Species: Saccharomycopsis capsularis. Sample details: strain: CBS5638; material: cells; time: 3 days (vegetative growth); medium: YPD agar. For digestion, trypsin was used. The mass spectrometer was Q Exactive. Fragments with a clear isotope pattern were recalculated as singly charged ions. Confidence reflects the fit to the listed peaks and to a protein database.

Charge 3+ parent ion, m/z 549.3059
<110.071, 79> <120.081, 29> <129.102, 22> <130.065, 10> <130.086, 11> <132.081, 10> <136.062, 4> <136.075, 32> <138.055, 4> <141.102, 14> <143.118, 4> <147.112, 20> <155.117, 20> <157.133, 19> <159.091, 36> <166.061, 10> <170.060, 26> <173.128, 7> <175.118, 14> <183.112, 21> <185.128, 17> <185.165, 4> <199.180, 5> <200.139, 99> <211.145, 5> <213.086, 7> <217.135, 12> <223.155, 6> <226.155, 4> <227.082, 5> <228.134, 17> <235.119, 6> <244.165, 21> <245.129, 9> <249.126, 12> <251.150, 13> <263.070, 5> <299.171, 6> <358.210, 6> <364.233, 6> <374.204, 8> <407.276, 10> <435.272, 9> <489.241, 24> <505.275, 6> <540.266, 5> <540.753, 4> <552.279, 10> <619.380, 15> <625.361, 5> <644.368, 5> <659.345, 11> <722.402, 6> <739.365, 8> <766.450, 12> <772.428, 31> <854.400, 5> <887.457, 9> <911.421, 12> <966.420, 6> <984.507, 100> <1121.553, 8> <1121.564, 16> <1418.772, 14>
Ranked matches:
  NIAIIHPDLGIGGAER, 99%
Calculated monoisotopic mass: 1644.8948 Da; Precursor mass error: +0.7 ppm; Matched intensity: 51%; Protein match: Alpha-1,3/1,6-mannosyltransferase ALG2 (DASC09_033920, A0AAV5QNF8); Protein positions: 16-31; Measured neutral mass: 1644.896 Da
Marked peaks: y1 175.118; y5 489.241; y7 659.345; y8 772.428; y9 887.457; y10 984.507; y11 1121.564; y14 1418.772; b2 228.134; b3 299.171; y11-H2O^2 552.279; a2 200.139; int IA-CO 157.133; int IA 185.128; int PD 213.086; int IH-CO 223.155; int HP 235.119; int IH 251.150; int IIH 364.233; int AIIH 435.272; H immonium 110.071